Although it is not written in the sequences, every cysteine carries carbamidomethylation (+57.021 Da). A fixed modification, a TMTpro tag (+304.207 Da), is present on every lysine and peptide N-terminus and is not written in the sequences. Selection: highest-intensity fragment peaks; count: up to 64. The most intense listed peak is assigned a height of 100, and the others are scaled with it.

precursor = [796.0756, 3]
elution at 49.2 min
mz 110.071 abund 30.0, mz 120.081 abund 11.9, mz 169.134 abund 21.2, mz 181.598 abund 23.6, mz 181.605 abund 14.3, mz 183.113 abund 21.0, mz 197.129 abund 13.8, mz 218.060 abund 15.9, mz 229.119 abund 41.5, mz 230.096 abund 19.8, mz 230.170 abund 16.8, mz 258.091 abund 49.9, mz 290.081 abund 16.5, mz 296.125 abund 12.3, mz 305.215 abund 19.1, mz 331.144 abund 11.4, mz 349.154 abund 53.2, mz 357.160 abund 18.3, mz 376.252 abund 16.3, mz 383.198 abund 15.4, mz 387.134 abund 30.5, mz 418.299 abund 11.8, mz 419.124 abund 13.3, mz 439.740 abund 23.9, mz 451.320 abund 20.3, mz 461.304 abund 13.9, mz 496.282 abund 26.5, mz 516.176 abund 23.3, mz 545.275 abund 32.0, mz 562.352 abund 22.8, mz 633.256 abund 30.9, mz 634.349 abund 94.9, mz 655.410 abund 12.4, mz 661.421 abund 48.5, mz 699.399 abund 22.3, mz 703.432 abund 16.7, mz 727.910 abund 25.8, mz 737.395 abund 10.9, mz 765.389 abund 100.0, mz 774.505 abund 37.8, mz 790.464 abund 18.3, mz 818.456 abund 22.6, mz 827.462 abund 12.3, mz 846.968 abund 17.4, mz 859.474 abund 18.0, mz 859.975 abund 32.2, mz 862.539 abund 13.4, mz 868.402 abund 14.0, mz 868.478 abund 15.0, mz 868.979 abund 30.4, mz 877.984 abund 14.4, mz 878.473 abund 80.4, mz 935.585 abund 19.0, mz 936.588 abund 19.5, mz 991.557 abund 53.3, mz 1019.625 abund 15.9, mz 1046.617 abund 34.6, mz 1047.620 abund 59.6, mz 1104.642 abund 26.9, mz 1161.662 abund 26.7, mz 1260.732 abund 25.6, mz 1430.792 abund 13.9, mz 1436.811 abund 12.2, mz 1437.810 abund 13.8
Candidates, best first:
- AGSNMLLIGVHGPTTPCEEV (very strong)
Elemental formula: C96[13C]7H169N25[15N]2O33S2
Error: +2.4 ppm
Share of listed intensity explained: 50%
Source protein: Filamin-B (Flnb, Q80X90)
Position in protein: 2540-2559
Species: Mus musculus
Measured neutral mass: 2385.205 Da
Peptide ends: one end was not made by the enzyme
Fragment matches: 110.071 imm H, 229.119 y2-H2O, 230.096 internal PC-CO, 258.091 internal PC, 290.081 internal CE, 305.215 whole tag, 376.252 b1, 387.134 internal PCE, 419.124 internal CEE, 516.176 internal PCEE, 633.256 y5, 634.349 b4, 699.399 b11 2+, 727.910 b12 2+, 737.395 a5, 765.389 b5, 868.478 b15-H2O 2+, 868.979 b15-H2O 2+ 13C, 878.473 b6, 991.557 b7, 1104.642 b8, 1161.662 b9, 1260.732 b10, 1436.811 b12-H2O, 1437.810 b12-H2O 13C

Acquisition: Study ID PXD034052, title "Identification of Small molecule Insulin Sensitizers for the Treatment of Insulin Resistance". The sample analysed here came from Mus musculus. The study develops a luminescence-based high-throughput assay for GLUT4 translocation and identifies a small-molecule insulin sensitizer that acts through Unc119 proteins, independently of PPAR. Proteomics samples were TMTpro 16-plex labelled, pooled and fractionated, so each run holds a mix of conditions. Sample details: multiplex: pooled TMTpro-16plex channels of mixed experimental conditions. The digestion used trypsin. The fragmentation method was HCD, and the measurements were made on Orbitrap Eclipse.